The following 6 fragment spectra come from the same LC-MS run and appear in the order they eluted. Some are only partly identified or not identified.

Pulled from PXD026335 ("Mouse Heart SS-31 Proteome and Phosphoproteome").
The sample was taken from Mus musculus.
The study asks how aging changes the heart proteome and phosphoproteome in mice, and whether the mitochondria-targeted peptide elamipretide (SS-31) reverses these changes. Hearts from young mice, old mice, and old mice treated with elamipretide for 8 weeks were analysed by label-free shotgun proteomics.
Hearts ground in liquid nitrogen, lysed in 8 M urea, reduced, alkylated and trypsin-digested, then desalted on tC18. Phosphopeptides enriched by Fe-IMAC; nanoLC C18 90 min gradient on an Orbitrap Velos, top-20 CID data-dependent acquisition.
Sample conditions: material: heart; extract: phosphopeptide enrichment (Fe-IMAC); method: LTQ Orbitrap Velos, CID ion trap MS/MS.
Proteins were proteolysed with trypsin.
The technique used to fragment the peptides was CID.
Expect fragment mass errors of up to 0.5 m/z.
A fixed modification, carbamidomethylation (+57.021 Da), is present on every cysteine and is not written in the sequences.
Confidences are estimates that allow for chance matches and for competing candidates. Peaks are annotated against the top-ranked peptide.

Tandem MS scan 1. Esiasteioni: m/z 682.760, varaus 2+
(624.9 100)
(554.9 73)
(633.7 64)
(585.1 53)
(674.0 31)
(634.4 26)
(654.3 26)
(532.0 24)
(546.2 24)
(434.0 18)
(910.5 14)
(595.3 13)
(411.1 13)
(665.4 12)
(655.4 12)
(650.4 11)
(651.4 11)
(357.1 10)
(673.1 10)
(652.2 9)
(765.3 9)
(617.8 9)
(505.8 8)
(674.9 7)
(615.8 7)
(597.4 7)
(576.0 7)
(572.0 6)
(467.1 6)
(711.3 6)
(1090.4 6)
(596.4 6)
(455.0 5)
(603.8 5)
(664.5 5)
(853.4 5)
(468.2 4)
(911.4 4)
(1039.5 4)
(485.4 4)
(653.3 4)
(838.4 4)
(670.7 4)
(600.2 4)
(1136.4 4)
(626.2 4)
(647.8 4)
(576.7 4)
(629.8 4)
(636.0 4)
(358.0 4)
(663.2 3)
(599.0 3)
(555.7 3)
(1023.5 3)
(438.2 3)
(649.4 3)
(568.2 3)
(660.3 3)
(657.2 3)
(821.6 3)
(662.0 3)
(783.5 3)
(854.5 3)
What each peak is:
y3 +S[+79.9663]PK 411.1
y5 +SV 597.4
y6 +G 654.3
y8 +AQ 853.4
y9 +G 910.5
y10 +E 1039.5
b7 711.3
y7-17 765.3
y11-98^2+ 554.9
b4-98 357.1
b6-98 485.4
b9-17 838.4
b11-98 1023.5
p-98^2+ 633.7
p-18^2+ 674.0
y6 13C 655.4
y8 13C 854.5
y9 13C 911.4
Best candidate: ASS[+79.9663]EGAQGSVS[+79.9663]PK - 0.80 or AS[+79.9663]SEGAQGSVS[+79.9663]PK - 0.15
Too few site-determining ions to place the modification firmly.

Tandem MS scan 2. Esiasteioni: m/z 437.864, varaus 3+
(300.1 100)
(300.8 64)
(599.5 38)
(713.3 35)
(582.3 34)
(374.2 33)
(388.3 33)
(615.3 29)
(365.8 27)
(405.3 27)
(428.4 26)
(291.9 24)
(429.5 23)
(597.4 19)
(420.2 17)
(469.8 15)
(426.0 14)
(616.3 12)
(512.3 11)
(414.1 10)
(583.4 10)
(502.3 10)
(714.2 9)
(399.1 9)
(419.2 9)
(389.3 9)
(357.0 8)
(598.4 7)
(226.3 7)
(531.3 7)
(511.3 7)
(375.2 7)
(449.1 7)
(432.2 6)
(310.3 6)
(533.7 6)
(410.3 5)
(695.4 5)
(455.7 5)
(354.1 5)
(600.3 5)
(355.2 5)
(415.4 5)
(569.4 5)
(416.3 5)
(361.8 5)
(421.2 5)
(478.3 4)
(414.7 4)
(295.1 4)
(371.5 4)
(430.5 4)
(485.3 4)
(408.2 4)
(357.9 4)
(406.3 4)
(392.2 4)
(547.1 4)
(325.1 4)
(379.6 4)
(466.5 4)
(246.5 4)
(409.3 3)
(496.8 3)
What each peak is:
y3 +QAR 374.2
y4 +Q 502.3
y5 +P 599.5
y5^2+ 300.1
y6^2+ +M 365.8
b5 582.3
b6 +M 713.3
b8^2+ +PQ 469.8
b6-98 615.3
b5^2+ or y5-17^2+ 291.9
p-98^3+ 405.3
y3 13C 375.2
b5 13C 583.4
y5 13C 600.3
b6-98 13C 616.3
b6 13C 714.2
Best candidate: AS[+79.9663]TIEMPQQAR - 0.65 or AST[+79.9663]IEMPQQAR - 0.35
Too few site-determining ions to place the modification firmly.

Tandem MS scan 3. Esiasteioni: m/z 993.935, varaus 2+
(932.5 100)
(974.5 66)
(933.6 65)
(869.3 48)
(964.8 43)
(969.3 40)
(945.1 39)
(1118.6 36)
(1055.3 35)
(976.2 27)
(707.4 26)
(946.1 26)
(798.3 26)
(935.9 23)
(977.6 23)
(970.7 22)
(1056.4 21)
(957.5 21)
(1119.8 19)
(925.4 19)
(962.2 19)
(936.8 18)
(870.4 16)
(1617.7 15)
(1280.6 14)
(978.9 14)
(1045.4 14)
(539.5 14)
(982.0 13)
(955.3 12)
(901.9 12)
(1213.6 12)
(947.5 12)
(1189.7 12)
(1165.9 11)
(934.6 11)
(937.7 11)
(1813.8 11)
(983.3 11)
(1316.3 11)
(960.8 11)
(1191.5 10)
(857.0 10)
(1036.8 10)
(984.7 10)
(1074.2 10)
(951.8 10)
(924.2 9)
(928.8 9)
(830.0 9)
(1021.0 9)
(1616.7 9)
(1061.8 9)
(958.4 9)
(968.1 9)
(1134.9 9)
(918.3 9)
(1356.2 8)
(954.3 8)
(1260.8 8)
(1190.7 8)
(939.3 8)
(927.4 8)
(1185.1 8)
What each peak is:
y7 707.4
y9 +PQ 932.5
y11 +GE 1118.6
y12 +A 1189.7
y13 +A 1260.8
b7 798.3
b8 +A 869.3
b10 +GE 1055.3
b12 +PQ 1280.6
b16 1616.7
b10-98 957.5
p-98^2+ 945.1
b8 13C 870.4
y9 13C 933.6
b10-98 13C 958.4
b10 13C 1056.4
y11 13C 1119.8
y12 13C 1190.7
Best candidate: [+42.0106]-ADES[+79.9663]SDAAGEPQPAPAPVR - 0.50 or [+42.0106]-ADESS[+79.9663]DAAGEPQPAPAPVR - 0.40
Too few site-determining ions to place the modification firmly.

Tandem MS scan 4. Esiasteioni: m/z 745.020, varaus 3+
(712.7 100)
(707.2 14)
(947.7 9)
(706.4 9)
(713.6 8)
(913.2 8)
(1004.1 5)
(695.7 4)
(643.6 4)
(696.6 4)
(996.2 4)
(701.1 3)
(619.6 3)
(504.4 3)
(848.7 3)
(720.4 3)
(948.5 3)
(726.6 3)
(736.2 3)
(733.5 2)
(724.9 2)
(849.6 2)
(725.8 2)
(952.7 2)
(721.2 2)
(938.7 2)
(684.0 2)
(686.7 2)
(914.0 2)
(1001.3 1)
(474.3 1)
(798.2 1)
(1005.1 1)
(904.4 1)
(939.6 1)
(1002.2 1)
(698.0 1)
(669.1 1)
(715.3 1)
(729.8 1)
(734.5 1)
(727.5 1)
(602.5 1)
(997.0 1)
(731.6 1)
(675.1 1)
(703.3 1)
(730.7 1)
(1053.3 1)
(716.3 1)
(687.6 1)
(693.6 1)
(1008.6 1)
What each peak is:
y9^2+ 504.4
y15^2+ 848.7
y16^2+ +E 913.2
y17-98^2+ 947.7
y18-98^2+ 1004.1
b6-18 720.4
p-98^3+ 712.7
Best candidate: KLS[+79.9663]ETVEETEGNSFKLEGR - 0.85 or KLSET[+79.9663]VEETEGNSFKLEGR - 0.10
Too few site-determining ions to place the modification firmly.
PTMs: phosphorylation on S3; Bonds covered: 3 of 18

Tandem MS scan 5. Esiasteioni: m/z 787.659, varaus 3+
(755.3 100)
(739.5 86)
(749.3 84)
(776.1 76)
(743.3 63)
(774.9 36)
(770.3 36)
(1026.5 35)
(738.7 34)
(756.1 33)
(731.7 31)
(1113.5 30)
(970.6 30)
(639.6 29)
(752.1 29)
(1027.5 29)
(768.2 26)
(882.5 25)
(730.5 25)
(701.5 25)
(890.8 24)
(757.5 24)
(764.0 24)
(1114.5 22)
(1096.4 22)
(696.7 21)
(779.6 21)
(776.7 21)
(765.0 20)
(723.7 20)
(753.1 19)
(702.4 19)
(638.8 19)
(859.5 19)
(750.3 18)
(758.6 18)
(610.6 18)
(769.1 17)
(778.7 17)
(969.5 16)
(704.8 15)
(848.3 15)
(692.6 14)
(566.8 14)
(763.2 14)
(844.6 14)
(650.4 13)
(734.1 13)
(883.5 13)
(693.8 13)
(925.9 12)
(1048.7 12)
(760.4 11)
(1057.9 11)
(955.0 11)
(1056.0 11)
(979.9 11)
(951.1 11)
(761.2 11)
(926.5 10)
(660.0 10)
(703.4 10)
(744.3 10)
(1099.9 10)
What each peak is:
y7 882.5
y8 +S 969.5
y9 +G 1026.5
y10 +S 1113.5
y12^2+ +CQ 701.5
y13^2+ +T 752.1
y16^2+ +GGY 890.8
y17^2+ +A 925.9
b9 859.5
p-98^3+ 755.3
y7 13C 883.5
y9 13C 1027.5
y10 13C 1114.5
Best candidate: AS[+79.9663]SKGAGGYTCQSGSGWDEFTK - 0.45 or ASS[+79.9663]KGAGGYTCQSGSGWDEFTK - 0.40 or ASSKGAGGYT[+79.9663]CQSGSGWDEFTK - 0.10 or ASSKGAGGY[+79.9663]TCQSGSGWDEFTK - 0.05
Too few site-determining ions to place the modification firmly.

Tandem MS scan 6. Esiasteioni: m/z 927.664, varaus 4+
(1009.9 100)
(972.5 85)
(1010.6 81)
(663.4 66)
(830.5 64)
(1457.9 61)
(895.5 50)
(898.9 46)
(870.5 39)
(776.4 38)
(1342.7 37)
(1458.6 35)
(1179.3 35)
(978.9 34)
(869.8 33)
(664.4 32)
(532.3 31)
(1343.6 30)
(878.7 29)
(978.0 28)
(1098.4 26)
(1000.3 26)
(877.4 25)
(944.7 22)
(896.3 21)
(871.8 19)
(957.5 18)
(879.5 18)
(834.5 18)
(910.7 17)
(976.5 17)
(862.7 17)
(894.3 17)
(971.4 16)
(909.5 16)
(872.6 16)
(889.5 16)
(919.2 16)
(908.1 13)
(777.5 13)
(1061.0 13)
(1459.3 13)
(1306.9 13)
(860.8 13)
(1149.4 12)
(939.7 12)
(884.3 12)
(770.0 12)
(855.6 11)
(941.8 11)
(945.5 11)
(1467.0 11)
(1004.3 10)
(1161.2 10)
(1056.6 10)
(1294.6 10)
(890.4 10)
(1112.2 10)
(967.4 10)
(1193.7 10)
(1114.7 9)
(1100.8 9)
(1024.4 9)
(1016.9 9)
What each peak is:
y4 532.3
y5 +M 663.4
y6 +I 776.4
y7 +T 877.4
y8 +F 1024.4
y21^3+ 884.3
b9 971.4
b17^2+ 976.5
b22^2+ 1306.9
b23^2+ +A 1342.7
b25^2+ +FT 1467.0
b21-98^2+ 1193.7
y5 13C 664.4
y6 13C 777.5
Best candidate: IEGGSS[+79.9663]NVFSM[+15.9949]FEQTQIQEFKEAFTIMDQNR - 0.45 or IEGGS[+79.9663]SNVFSM[+15.9949]FEQTQIQEFKEAFTIMDQNR - 0.40 or IEGGSSNVFS[+79.9663]M[+15.9949]FEQTQIQEFKEAFTIMDQNR - 0.05 or other - 0.10
Too few site-determining ions to place the modification firmly.